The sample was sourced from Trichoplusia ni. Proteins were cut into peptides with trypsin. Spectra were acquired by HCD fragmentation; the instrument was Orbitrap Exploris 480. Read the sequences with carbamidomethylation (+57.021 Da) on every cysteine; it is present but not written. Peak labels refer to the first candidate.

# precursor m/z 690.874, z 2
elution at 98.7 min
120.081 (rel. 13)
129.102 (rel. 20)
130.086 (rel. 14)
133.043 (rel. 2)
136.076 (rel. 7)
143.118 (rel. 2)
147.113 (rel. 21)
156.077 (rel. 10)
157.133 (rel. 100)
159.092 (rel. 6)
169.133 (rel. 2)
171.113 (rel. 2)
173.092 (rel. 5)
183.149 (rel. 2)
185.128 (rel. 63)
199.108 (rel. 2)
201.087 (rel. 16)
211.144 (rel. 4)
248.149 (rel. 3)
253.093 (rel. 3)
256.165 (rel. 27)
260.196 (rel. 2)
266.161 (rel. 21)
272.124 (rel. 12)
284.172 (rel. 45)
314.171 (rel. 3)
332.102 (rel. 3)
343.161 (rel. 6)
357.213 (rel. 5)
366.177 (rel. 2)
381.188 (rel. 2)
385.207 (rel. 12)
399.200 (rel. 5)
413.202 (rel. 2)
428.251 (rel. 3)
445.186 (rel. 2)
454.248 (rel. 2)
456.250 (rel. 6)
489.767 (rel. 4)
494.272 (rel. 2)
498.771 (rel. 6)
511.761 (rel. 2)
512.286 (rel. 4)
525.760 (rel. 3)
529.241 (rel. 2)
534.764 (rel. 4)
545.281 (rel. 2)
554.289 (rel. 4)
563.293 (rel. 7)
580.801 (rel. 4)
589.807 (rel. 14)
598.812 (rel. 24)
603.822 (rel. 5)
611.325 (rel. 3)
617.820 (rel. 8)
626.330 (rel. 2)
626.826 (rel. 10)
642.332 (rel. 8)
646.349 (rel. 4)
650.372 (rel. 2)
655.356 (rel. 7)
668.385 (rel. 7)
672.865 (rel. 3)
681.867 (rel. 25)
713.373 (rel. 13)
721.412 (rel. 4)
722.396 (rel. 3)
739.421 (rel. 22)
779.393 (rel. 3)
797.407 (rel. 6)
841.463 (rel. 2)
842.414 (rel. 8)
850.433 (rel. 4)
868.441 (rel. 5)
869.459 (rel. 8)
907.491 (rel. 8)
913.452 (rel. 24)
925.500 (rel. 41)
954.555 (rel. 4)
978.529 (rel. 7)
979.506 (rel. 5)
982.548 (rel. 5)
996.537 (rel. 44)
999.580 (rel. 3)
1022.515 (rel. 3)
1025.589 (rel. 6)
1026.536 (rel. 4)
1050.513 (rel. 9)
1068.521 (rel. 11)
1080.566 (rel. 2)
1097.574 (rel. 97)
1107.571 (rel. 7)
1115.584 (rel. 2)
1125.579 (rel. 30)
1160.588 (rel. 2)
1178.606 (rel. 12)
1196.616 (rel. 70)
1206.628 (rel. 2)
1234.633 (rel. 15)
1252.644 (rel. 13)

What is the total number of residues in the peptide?
12 residues long.

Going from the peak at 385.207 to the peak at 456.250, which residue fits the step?
That is a gap of 71.043, so it matches alanine (A) (residue mass 71.037).

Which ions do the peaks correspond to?
157.13,a2
1097.57,b10
1196.62,y10
185.13,b2
284.17,y2
996.54,y8
925.50,y7
1125.58,y9
256.17,b3
681.87,precursor-H2O^2
598.81,y10^2
739.42,y6
266.16,y2-H2O
147.11,y1
129.10,y1-H2O
201.09,int. AE
1234.63,b11
130.09,y1-NH3
589.81,y10-H2O^2
272.12,int. AEA
385.21,b4
1178.61,y10-H2O
617.82,b11^2
907.49,y7-H2O
869.46,b8
668.39,y5
1107.57,y9-H2O
655.36,y11^2
563.29,y9^2
978.53,y8-H2O
159.09,immonium W
498.77,y8^2
456.25,b5
979.51,y8-NH3
173.09,int. AE-CO
357.21,a4
399.20,y3
982.55,b9
512.29,y4
554.29,y9-H2O^2
721.41,y6-H2O
954.56,a9
646.35,y11-H2O^2
489.77,y8-H2O^2
253.09,int. DH
428.25,a5
722.40,y6-NH3
314.17,int. IAE
366.18,int. LDH
381.19,y3-H2O
494.27,y4-H2O
454.25,y7-H2O^2
841.46,a8
650.37,y5-H2O

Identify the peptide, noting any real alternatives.
AIAEAWARLDHK
Estimated confidence: firm

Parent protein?
Tubulin alpha chain (LOC113497986, A0A2H4WW89), residues 383 to 394 (other genes whose proteins hold it: 2).

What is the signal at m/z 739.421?
The m/z 739.421 peak is y6, meaning the last 6 residues (ARLDHK), charge 1+.

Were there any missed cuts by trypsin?
1 altogether: after R8.